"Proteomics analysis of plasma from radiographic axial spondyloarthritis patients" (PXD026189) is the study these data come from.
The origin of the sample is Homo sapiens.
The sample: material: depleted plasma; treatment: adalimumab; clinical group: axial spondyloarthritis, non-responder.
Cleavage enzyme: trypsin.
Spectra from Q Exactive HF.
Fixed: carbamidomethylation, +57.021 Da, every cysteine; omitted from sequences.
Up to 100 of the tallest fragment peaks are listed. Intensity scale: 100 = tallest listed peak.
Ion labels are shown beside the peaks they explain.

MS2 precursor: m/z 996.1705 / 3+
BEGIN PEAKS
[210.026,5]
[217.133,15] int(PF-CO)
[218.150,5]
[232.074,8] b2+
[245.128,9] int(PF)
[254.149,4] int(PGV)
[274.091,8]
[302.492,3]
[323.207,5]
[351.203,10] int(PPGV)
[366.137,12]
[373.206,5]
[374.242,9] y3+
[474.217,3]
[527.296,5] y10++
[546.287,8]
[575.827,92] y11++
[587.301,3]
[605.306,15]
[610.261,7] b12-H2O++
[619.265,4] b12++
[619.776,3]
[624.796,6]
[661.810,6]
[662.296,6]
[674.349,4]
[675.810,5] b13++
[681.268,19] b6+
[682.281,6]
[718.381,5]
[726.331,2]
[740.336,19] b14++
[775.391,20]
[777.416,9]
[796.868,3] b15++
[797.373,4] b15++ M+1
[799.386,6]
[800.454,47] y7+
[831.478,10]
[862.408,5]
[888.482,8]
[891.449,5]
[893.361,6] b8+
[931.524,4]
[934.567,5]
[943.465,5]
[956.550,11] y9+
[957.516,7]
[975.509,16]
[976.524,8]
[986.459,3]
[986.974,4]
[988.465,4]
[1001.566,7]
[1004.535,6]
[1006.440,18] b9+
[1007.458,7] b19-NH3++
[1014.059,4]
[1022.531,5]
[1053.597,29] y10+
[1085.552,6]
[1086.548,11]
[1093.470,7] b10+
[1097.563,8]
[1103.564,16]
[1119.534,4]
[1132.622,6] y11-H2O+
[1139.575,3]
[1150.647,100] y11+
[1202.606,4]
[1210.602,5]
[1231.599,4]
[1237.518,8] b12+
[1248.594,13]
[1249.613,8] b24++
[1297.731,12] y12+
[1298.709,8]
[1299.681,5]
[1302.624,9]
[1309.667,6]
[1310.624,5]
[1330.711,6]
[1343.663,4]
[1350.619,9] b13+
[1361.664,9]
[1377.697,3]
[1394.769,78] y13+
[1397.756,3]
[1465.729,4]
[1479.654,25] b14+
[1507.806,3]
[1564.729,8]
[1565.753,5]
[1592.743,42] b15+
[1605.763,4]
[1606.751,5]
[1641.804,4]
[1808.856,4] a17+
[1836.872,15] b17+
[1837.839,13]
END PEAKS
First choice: ACPSHQPDISSGLELPFPPGVPTLDNIK
Match probability: 0.99
PTMs: only the fixed ones
Chemical formula: C133H208N34O42S
Mass error: -0.3 ppm
Matched intensity: 60%
Bond coverage: 16 of 27
Precursor neutral mass: 2985.490 Da